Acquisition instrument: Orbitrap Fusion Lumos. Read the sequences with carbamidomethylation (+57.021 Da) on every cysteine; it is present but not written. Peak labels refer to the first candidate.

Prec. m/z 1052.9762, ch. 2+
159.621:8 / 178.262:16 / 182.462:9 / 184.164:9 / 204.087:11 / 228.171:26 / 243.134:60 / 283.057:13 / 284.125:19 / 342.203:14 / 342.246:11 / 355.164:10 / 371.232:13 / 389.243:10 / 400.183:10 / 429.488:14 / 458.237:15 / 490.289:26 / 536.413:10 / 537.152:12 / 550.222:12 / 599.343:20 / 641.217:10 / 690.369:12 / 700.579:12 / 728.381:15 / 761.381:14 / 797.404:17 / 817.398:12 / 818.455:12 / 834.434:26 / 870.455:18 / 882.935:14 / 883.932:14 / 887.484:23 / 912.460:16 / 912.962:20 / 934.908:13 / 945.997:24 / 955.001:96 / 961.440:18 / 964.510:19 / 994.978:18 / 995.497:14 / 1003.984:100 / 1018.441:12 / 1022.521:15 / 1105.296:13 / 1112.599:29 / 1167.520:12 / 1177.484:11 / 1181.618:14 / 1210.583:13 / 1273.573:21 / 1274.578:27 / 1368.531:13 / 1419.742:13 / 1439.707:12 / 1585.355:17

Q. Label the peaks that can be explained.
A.
243.13: b2
342.20: b3
371.23: y3-H2O
389.24: y3
490.29: y4
599.34: b5
690.37: y6
728.38: b6
797.40: b7-H3PO4
882.94: y15-H3PO4++
887.48: y8-H3PO4
1003.98: precursor-H3PO4++
1022.52: b9-H3PO4
1112.60: y10-H3PO4
1210.58: y10

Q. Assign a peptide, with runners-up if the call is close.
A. IEVKEES(ph)PQS(ph)KAETELK - 99%

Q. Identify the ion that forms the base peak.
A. The peak at m/z 1003.984 is assigned to precursor-H3PO4++, which represents the whole peptide after loss of phosphoric acid.

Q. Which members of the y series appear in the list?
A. y3, y4, y6 and y10.